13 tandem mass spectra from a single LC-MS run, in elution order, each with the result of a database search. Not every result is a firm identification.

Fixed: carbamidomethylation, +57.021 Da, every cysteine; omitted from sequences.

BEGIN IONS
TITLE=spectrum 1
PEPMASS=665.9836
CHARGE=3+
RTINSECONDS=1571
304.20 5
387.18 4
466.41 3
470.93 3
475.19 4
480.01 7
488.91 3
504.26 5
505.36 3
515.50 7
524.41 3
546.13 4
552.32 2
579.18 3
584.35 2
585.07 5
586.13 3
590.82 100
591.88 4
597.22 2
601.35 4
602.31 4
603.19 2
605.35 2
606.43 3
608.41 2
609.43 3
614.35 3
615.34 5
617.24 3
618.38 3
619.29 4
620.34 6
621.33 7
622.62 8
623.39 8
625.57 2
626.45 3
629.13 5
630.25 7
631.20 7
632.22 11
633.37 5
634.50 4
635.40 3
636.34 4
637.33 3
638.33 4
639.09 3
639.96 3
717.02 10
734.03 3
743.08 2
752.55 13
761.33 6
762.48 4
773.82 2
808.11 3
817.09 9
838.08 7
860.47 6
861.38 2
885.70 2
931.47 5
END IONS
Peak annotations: y2 at 304.20, b4-H2O at 475.19, y4 at 504.26, y10++ at 552.32, y16+++ at 590.82, y5-H2O at 614.35, y5 at 632.22, y5 13C at 633.37, y13++ at 717.02, y14++ at 752.55, y15++ at 817.09, y7 at 860.47, y7 13C at 861.38, y8 at 931.47
Top candidate: EPHEATNNTAAVEKAEER
Confidence: confident, 99%
Share of listed intensity explained: 48%
Cleavages seen: 10 of 17
Order taken from the database: E1-P2, T6-N8, T9-A10, V12-E13, A15-E16, E17-R18

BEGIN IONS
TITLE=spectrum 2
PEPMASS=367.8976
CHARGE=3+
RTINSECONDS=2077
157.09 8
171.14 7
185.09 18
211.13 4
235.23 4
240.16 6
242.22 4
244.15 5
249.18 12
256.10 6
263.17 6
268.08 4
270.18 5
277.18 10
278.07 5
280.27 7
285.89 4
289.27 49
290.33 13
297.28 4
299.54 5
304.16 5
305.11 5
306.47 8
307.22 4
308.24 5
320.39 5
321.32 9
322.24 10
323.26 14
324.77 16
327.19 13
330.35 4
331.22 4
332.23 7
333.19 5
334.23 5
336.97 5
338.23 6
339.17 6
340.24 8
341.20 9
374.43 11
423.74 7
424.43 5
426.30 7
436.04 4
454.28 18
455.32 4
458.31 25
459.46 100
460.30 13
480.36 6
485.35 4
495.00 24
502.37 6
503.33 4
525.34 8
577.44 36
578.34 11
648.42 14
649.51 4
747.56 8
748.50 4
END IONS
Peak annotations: a2 at 157.09, b2 at 185.09, y2 at 244.15, b3 at 256.10, y5++ at 289.27, y6++ at 324.77, y7++ at 374.43, y8++ at 423.74, b5 at 454.28, b5 13C at 455.32, y9++ at 459.46, y4 at 480.36, y10++ at 495.00, b6 at 525.34, y5 at 577.44, y5 13C at 578.34, y6 at 648.42, y6 13C at 649.51, y7 at 747.56, y7 13C at 748.50
Top candidate: LAAVVAPVHPK
Confidence: confident, 99%
Share of listed intensity explained: 54%
Cleavages seen: 8 of 10
Order taken from the database: V8-H9, P10-K11

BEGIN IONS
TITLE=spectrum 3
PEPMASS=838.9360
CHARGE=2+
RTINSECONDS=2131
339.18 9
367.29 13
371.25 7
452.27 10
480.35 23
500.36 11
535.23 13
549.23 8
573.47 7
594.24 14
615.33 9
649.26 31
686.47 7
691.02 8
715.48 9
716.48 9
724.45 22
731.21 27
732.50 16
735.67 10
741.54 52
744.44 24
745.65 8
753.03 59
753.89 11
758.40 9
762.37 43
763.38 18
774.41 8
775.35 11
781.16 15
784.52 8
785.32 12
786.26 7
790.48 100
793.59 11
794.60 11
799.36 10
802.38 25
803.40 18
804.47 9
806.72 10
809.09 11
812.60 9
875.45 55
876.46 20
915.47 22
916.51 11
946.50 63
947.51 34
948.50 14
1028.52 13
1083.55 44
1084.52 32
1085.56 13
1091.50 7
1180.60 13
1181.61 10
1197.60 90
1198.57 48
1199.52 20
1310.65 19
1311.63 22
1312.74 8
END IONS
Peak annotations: a4 at 339.18, b4 at 367.29, a5 at 452.27, b5 at 480.35, y4 at 535.23, b6 at 594.24, b12++ at 615.33, y5 at 649.26, b13-H2O++ at 686.47, y12++ at 724.45, b7 at 731.21, y13++ at 753.03, y6 at 762.37, y6 13C at 763.38, a8 at 774.41, b8-H2O at 784.52, b8-NH3 at 785.32, b8-NH3 13C at 786.26, b8 at 802.38, y7 at 875.45, y7 13C at 876.46, b9 at 915.47, b9 13C at 916.51, y8 at 946.50, y8 13C at 947.51, b10 at 1028.52, y9 at 1083.55, y9 13C at 1084.52, y10-NH3 at 1180.60, y10-NH3 13C at 1181.61, y10 at 1197.60, y10 13C at 1198.57, y11 at 1310.65
Top candidate: TAGHINHALLNSCLR
Confidence: confident, 99%
Share of listed intensity explained: 63%
Cleavages seen: 11 of 14
Order taken from the database: T1-A2, C13-R15

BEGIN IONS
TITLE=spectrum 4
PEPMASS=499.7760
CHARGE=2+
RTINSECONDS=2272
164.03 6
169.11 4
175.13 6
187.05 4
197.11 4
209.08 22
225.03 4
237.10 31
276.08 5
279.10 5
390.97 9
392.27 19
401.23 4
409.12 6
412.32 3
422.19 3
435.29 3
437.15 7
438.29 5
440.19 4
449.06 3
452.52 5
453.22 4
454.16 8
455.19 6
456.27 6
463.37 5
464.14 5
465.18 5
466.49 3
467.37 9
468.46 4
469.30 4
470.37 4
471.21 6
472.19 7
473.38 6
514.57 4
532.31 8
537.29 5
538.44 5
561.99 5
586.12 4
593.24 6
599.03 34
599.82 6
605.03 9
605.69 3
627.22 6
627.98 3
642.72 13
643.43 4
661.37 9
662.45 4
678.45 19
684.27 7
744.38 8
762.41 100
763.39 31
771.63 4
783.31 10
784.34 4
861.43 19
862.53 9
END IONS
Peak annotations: y1 at 175.13, a2 at 209.08, b2 at 237.10, y3 at 401.23, b4 at 467.37, y4 at 532.31, y5-H2O at 643.43, y5 at 661.37, y5 13C at 662.45, y6-H2O at 744.38, y6 at 762.41, y6 13C at 763.39, y7 at 861.43, y7 13C at 862.53
Top candidate: HVTEMLLR
Confidence: confident, 99%
Share of listed intensity explained: 46%
Cleavages seen: 6 of 7
Order taken from the database: none

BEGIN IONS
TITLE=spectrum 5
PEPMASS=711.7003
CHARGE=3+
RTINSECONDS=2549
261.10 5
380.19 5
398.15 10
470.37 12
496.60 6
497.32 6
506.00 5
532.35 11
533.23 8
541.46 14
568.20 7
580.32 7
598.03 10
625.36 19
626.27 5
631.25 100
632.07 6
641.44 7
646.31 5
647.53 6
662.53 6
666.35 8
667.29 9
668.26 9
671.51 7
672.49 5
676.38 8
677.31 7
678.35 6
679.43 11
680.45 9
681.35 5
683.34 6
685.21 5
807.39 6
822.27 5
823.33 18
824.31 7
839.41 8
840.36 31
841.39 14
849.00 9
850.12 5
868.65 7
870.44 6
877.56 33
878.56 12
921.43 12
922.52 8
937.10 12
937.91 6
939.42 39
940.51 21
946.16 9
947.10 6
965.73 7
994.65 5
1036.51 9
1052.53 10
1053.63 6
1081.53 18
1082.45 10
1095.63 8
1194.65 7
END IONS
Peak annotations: y3 at 261.10, y4 at 398.15, b9++ or y9++ at 470.37, b11-H2O++ at 532.35, b11++ at 541.46, b5 at 568.20, y12++ or b12++ at 598.03, y6 at 625.36, y6 13C at 626.27, y19+++ at 631.25, y13++ at 641.44, b13++ at 647.53, b6 at 667.29, y8-NH3 at 823.33, y8-NH3 13C at 824.31, y8 at 840.36, y8 13C at 841.39, y17++ at 849.00, y18++ at 877.56, y9-H2O or b9-H2O at 921.43, b18++ or y19-H2O++ at 937.10, y9 or b9 at 939.42, y19++ at 946.16, y10 at 1052.53, y10 13C at 1053.63, b11 at 1081.53, b11 13C at 1082.45
Top candidate: LEHGMVNASAAIVQSNLHGGK
Confidence: confident, 99%
Share of listed intensity explained: 63%
Cleavages seen: 11 of 20
Order taken from the database: L1-E2, N7-A8, S9-A11, I12-V13, Q14-S15, N16-L17, G19-K21

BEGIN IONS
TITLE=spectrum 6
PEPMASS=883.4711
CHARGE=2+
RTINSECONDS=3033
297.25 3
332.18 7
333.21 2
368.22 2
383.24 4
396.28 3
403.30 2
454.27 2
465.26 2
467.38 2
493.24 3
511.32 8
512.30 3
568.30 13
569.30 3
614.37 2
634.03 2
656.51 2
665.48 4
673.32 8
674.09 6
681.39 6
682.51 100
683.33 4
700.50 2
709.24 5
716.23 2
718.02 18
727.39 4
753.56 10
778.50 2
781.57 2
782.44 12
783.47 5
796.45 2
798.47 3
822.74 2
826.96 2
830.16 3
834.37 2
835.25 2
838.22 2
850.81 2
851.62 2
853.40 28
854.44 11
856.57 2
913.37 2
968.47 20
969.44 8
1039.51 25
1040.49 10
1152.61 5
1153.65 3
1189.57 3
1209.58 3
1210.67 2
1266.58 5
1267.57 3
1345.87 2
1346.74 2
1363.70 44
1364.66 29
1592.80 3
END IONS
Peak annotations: b3 at 332.18, y3 at 383.24, b4 at 403.30, y4 at 454.27, y5 at 568.30, y5 13C at 569.30, b7 at 614.37, y6 at 681.39, y14++ at 682.51, y15++ at 718.02, b8 at 727.39, y16++ at 753.56, y7 at 782.44, y7 13C at 783.47, b9 at 798.47, y17++ at 826.96, y8 at 853.40, y8 13C at 854.44, b10 at 913.37, y9 at 968.47, y9 13C at 969.44, y10 at 1039.51, y10 13C at 1040.49, y11 at 1152.61, y11 13C at 1153.65, y12 at 1209.58, y12 13C at 1210.67, y13 at 1266.58, y13 13C at 1267.57, y14-NH3 at 1346.74, y14 at 1363.70, y14 13C at 1364.66
Top candidate: LFAAPGGLADATINAAHR
Confidence: confident, 99%
Share of listed intensity explained: 81%
Cleavages seen: 15 of 17
Order taken from the database: A16-R18

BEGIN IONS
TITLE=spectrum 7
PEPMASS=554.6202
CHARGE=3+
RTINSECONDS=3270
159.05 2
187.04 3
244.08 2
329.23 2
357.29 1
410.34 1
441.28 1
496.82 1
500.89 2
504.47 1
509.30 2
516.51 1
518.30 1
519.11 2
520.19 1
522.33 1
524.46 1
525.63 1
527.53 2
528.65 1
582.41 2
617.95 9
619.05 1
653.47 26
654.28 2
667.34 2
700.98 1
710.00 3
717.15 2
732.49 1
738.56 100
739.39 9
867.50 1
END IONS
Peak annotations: b2 at 187.04, y9++ at 582.41, y10++ at 617.95, y11++ at 653.47, y12++ at 710.00, y13++ at 738.56
Top candidate: SVGLAAMDMVNEIRR
Confidence: fairly confident, 90%
Share of listed intensity explained: 76%
Cleavages seen: 5 of 14
Order taken from the database: S1-V2, M7-R15

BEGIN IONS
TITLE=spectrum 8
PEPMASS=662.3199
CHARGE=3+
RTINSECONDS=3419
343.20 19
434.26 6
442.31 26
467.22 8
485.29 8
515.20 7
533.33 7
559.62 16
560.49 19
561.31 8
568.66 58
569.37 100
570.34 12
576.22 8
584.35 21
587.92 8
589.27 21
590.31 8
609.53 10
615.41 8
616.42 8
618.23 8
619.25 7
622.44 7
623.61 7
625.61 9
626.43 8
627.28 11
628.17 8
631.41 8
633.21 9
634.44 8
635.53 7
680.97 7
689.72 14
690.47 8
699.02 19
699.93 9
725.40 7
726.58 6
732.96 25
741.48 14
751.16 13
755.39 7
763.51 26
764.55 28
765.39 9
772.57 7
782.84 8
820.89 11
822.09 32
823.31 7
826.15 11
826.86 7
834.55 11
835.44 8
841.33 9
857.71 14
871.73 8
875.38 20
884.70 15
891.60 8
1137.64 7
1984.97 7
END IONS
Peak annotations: y3 at 343.20, y4 at 442.31, b5-H2O at 467.22, b5 at 485.29, b11++ at 576.22, y5 at 589.27, y5 13C at 590.31, b6-NH3 at 615.41, b14-H2O++ at 689.72, y6 at 690.47, b14++ at 699.02, y14++ at 751.16, b15-H2O++ at 763.51, b15++ at 772.57, b16++ at 822.09, y8 at 834.55, b17++ at 857.71, y17-H2O++ at 884.70, b9 at 891.60
Top candidate: AQVSVFSGDMEGSTFVAPR
Confidence: fairly confident, 90%
Share of listed intensity explained: 32%
Cleavages seen: 8 of 18
Order taken from the database: A1-V5, F6-D9, M10-E11, G12-S13, P18-R19

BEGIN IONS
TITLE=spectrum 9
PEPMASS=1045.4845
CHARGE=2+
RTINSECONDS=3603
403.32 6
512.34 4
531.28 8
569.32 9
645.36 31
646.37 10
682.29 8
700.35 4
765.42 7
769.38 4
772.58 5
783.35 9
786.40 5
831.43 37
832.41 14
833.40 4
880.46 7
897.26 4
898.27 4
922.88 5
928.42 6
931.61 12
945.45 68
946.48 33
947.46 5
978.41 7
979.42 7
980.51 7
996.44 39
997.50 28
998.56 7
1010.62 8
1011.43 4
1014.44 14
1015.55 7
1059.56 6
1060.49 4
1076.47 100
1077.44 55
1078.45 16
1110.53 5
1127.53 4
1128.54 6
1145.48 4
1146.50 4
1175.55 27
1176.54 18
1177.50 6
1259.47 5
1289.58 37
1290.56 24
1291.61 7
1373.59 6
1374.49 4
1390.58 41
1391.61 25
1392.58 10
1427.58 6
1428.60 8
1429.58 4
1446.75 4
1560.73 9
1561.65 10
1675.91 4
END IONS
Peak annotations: y3 at 403.32, y4 at 531.28, b6-H2O at 569.32, y5 at 645.36, y5 13C at 646.37, b7-H2O at 682.29, b7 at 700.35, b8-H2O at 783.35, y6 at 831.43, y6 13C at 832.41, y7-NH3 at 928.42, y16++ at 931.61, y7 at 945.45, y7 13C at 946.48, b10-H2O at 996.44, b10-H2O 13C at 997.50, b10 at 1014.44, b10 13C at 1015.55, y8 at 1076.47, y8 13C at 1077.44, b11-H2O at 1127.53, b11-NH3 at 1128.54, b11 at 1145.48, b11 13C at 1146.50, y9 at 1175.55, y9 13C at 1176.54, b12 at 1259.47, y10 at 1289.58, y10 13C at 1290.56, y11-NH3 at 1373.59, y11-NH3 13C at 1374.49, y11 at 1390.58, y11 13C at 1391.61, b13-H2O at 1427.58, b13-NH3 at 1428.60, b13-NH3 13C at 1429.58, y13 at 1560.73, y13 13C at 1561.65, y14 at 1675.91
Top candidate: EVGEDGLTNVMNWNQEVR
Confidence: confident, 99%
Share of listed intensity explained: 83%
Cleavages seen: 12 of 17
Order taken from the database: E1-V2, G3-E4, G6-L7, E16-R18

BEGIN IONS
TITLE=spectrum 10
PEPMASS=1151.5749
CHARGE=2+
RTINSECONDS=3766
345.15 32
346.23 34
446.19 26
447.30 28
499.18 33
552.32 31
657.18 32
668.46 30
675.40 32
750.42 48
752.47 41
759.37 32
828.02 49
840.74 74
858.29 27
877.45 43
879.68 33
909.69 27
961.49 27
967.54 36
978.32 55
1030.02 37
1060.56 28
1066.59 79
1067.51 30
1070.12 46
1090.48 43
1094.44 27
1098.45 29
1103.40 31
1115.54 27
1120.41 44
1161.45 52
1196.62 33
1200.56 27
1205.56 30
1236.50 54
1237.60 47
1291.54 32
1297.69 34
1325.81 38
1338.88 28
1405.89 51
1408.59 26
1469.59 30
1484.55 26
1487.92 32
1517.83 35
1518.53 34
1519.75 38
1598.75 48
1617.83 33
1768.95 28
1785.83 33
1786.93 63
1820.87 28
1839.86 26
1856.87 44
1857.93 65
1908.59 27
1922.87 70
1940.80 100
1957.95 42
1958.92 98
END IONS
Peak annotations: y3 at 345.15, y4 at 446.19, b6-NH3 at 552.32, b7 at 668.46, y7 at 675.40, b8-NH3 at 750.42, y9 at 877.45, y10-NH3 at 961.49, b10 at 967.54, y10 at 978.32, b11 at 1066.59, b11 13C at 1067.51, y12 at 1236.50, y12 13C at 1237.60, b14-NH3 at 1408.59, b18-NH3 at 1768.95, b18 at 1785.83, b19-NH3 at 1839.86, b19 at 1856.87, b20 at 1957.95
Top candidate: VQNAGVVVEAVEETTTGTATPTQ
Confidence: fairly confident, 90%
Share of listed intensity explained: 30%
Cleavages seen: 9 of 22
Order taken from the database: V1-V7, V8-A10, G17-T18, P21-Q23

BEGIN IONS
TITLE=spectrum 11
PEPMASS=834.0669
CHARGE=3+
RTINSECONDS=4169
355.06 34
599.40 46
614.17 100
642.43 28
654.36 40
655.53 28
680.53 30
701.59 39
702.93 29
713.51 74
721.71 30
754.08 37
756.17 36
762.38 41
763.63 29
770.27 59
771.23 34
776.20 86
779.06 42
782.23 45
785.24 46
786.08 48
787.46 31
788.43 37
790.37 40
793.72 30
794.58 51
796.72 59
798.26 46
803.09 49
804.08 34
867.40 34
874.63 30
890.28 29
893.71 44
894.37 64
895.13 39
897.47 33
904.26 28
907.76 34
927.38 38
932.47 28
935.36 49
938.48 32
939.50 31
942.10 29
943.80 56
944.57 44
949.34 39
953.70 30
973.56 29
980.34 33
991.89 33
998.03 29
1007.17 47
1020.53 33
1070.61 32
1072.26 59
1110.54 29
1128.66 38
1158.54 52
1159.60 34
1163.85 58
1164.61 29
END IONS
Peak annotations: b6 at 614.17, b7 at 713.51, b16++ at 782.23, y7 at 867.40, y17++ at 894.37, b19-H2O++ at 932.47, y8 at 938.48, b20-H2O++ at 998.03, b20++ at 1007.17, y10 at 1158.54, y10 13C at 1159.60, b23++ at 1163.85
Top candidate: AGDWAIVTGATEGIGYAM(+15.99)TMELAR
Confidence: leaning, 65%
Next best: AGDWAIVTGATEGIGYAMTM(+15.99)ELAR (doubtful, 25%)
The peaks do not settle the modification site.

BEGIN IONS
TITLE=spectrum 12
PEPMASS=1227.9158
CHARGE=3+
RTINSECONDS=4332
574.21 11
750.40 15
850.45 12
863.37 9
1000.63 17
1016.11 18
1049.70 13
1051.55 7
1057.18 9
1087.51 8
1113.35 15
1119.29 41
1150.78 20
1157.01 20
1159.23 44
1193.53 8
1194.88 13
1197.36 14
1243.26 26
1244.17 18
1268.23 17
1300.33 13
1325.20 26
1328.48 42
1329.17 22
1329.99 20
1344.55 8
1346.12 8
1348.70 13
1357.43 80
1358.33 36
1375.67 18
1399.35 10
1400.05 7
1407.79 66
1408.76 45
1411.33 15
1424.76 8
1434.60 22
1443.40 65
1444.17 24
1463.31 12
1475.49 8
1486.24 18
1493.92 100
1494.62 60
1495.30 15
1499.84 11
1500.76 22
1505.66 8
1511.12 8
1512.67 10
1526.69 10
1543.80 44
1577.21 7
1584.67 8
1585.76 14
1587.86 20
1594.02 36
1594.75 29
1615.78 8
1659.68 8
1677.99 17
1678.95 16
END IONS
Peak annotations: y6 at 750.40, b9-H2O at 850.45, y7 at 863.37, y8 at 1000.63, y34+++ at 1119.29, y22++ at 1159.23, y24++ at 1243.26, y25++ at 1300.33, y26++ at 1328.48, y27++ at 1357.43, y28++ at 1407.79, y12-H2O at 1424.76, y29++ at 1443.40, y30++ at 1493.92, y13 at 1499.84, b33-H2O++ at 1587.86, y32++ at 1594.02, y34++ at 1677.99
Top candidate: VDLPATVTATGGNPAGDDAGGTEDGDDVLHLLFAM(+15.99)PR
Confidence: fairly confident, 90%
Share of listed intensity explained: 45%
Cleavages seen: 14 of 36
Order taken from the database: V1-L3, P4-A5, T6-V7, P14-A15, G16-D24, G25-L29, L32-R37

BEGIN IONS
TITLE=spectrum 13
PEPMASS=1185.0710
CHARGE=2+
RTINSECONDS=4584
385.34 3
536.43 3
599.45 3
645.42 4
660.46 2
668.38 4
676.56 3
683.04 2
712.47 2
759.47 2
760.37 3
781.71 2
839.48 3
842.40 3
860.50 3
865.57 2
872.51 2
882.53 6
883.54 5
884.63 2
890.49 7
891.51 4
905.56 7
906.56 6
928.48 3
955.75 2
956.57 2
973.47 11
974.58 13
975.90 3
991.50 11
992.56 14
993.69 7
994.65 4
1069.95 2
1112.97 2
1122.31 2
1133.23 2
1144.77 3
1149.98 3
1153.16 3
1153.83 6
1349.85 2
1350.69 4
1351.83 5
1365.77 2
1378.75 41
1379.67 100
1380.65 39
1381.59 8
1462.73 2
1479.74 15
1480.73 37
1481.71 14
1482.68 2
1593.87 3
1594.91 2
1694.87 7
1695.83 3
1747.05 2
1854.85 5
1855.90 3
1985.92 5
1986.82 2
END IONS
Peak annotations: y3 at 385.34, y5 at 645.42, b7-H2O at 759.47, b7-NH3 at 760.37, b8-H2O at 872.51, b8 at 890.49, b8 13C at 891.51, y7 at 905.56, b9-H2O at 973.47, y8-H2O at 974.58, b9 at 991.50, y8 at 992.56, y8 13C at 993.69, y11 at 1378.75, y12-NH3 at 1462.73, y12 at 1479.74, b16-NH3 at 1854.85, b16-NH3 13C at 1855.90
Top candidate: DVGMLCTLTPECSPYFLLPR
Confidence: fairly confident, 90%
Share of listed intensity explained: 32%
Cleavages seen: 6 of 19
Order taken from the database: D1-L8, P10-C12, P14-Y15, F16-L17, L18-R20

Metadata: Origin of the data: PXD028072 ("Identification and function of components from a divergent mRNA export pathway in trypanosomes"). Sample source (organism): Trypanosoma cruzi Dm28c. The sample: strain: Dm28c; genotype: wild type. Proteolytic enzyme: trypsin. Instrument | LTQ Orbitrap XL ETD. Fragment masses are of low resolution, good to about 0.5 m/z.